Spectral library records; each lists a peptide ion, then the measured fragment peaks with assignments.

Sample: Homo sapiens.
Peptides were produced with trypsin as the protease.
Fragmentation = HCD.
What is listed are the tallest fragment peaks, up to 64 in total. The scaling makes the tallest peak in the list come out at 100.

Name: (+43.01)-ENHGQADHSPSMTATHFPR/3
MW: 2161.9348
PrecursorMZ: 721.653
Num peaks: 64
129.102 23
147.113 11
157.097 14 int. SP-CO
172.108 10 int. QA-CO
173.056 10 b1
175.119 41 y1
184.108 10
185.093 17 int. SP
200.103 25 int. QA
212.103 25
213.160 17
226.082 12
234.145 12
242.149 21
252.110 15 int. NH
255.145 13 y2-NH3
260.198 10
272.171 23 y2
326.244 25
330.166 31
374.241 13
376.199 21
393.225 42
396.164 19 a3
397.208 25
419.241 25 y3
423.225 14
452.688 18
457.683 14 b8-H2O 2+
461.216 10
466.683 30 b8 2+
477.236 18
489.248 10
496.205 20
507.256 11
509.213 15
510.203 16 b9 2+
510.296 13
556.303 16 y4
566.238 10
572.784 12 y10 2+
573.286 14 y10 2+ iso1
596.246 12
609.242 11 b5
623.379 10
652.627 10
657.352 19 y5
699.338 10
703.388 17
704.364 40
716.314 10
728.383 28 y6
752.297 10
778.283 14 b7-NH3
795.299 40 b7
799.404 24
829.432 47 y7
870.403 22 y16 2+
953.550 12
960.481 21 y8
1029.504 14 y9-H2O
1047.502 33 y9
1144.557 100 y10
1231.605 17 y11
Reliability: 99%

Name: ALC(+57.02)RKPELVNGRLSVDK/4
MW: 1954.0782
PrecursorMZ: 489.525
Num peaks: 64
129.102 35 y1-H2O
130.086 39 y1-NH3
147.113 55 y1
157.134 94 a2
185.129 23 b2
199.108 8 int. PE-CO
226.119 8
227.103 12 int. PE
244.130 8 y2-H2O
244.165 15
262.140 26 y2
279.664 7
392.708 8
428.227 14 b7 2+
442.916 24 y12 3+
443.593 7
444.749 13 y8 2+
445.236 25 int. C(+57.02)RK
470.775 18
471.768 29 y16 4+
472.018 22 y16 4+ iso1
475.273 6
478.775 6
479.022 6
480.771 9
484.771 18 b8 2+
485.024 11 p-H2O 4+
485.274 22 p-NH3 4+
485.523 14 p-NH3 4+ iso1
494.282 26 y9 2+
520.311 7
527.629 6
532.300 23 b14 3+
534.312 6
534.815 7
542.298 7
550.824 27 y10 2+
551.334 6
555.991 11
558.319 8 int. LC(+57.02)RK
565.324 11 b15 3+
565.655 14 b15 3+ iso1
576.976 8
579.985 17
584.982 8
585.322 23
590.993 100 y15 3+
597.991 8
603.665 71 b16 3+
609.670 23
615.344 13 y11 2+
623.021 7
628.357 7
628.688 43 y16 3+
629.355 49 b5
663.873 21 y12 2+
742.385 18
743.401 7
784.413 9
797.949 8 b14 2+
812.931 21
813.958 7
841.449 10
888.492 12 y8
Reliability: 99%